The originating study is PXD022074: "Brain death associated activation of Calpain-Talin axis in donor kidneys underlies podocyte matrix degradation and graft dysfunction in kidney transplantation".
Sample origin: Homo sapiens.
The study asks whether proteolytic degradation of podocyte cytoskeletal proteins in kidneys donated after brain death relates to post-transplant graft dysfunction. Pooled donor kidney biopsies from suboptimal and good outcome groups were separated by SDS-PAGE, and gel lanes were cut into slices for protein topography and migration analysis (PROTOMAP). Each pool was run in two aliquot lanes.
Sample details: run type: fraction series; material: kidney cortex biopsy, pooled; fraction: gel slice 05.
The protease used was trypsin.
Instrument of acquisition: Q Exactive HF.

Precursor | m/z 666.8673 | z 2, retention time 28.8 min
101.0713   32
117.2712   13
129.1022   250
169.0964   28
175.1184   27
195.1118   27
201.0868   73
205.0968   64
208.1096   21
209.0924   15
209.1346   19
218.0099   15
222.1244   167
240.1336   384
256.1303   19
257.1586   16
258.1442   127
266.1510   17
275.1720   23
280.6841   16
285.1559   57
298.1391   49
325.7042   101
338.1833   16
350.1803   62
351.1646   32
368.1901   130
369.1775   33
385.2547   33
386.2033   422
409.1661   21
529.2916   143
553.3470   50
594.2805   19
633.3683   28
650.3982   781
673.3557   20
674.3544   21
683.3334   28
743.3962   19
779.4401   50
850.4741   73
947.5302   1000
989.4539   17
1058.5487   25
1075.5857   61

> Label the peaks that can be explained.
175.1184 y1, 385.2547 y3, 553.3470 y5, 650.3982 y6, 325.7042 y6 2+, 779.4401 y7, 850.4741 y8, 947.5302 y9, 1075.5857 y10, 258.1442 b2, 386.2033 b3, 683.3334 b6, 633.3683 y6-NH3, 529.2916 y10-H2O 2+, 240.1336 b2-H2O, 368.1901 b3-H2O, 369.1775 b3-NH3, 169.0964 PA internal, 195.1118 PP internal, 201.0868 AE internal, 257.1586 KQ internal, 266.1510 PPA internal, 298.1391 PAE internal, 101.0713 imm(Q)

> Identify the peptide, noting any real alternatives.
EKQPAEPPAPLR, 99%

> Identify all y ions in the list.
y1, y3, y5, y6, y7, y8, y9 and y10.

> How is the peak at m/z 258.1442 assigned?
m/z 258.1442 = b2; the first 2 residues (EK), charge 1+.

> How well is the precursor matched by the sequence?
The calculated value is m/z 666.8672, and the resulting error is +0.2 ppm.